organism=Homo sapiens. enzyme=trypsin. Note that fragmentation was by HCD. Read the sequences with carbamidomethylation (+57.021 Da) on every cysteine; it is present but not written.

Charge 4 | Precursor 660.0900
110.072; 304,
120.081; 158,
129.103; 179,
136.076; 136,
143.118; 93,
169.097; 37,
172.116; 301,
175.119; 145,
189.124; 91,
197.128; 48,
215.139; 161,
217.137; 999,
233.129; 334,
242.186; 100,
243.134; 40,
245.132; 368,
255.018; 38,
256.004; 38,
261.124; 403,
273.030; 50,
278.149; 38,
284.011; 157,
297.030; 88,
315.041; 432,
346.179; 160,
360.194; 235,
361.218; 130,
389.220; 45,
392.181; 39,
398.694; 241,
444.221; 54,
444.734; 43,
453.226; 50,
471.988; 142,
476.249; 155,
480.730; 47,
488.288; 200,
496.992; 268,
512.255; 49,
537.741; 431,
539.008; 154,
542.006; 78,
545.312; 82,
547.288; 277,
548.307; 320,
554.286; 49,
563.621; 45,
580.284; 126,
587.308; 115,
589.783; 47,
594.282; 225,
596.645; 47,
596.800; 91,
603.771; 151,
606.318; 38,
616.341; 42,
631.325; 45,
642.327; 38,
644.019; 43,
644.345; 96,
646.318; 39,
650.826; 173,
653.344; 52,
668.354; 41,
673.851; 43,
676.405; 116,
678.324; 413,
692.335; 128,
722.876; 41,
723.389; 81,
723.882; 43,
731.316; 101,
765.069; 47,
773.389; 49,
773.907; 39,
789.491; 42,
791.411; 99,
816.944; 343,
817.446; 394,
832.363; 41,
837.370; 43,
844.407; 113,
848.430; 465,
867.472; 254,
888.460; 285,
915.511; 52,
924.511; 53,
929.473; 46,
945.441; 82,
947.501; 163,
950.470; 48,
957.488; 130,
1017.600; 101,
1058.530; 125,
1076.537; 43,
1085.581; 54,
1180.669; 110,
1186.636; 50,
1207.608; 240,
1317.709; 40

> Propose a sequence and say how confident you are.
MLTPAFHYDILKPYVGLMADSVR, probable, 90%

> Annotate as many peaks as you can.
a2: 217.137
y8: 848.430
y6: 678.324
b2: 245.132
imm H: 110.072
y5: 547.288
y11: 1207.608
internal PYV: 360.194
internal KPYV: 488.288
y9: 947.501
b3: 346.179
imm F: 120.081
y4: 476.249
y1: 175.119
imm Y: 136.076
y3: 361.218
internal PAFHYD: 731.316
y7: 791.411
internal PAFH: 453.226
y7-H2O: 773.389
internal KPY: 389.220
y12^2+: 668.354
y12-H2O: 1317.709
internal YDI: 392.181

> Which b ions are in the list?
b2 and b3.

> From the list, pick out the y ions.
y1, y3, y4, y5, y6, y7, y8, y9, y11 and y12.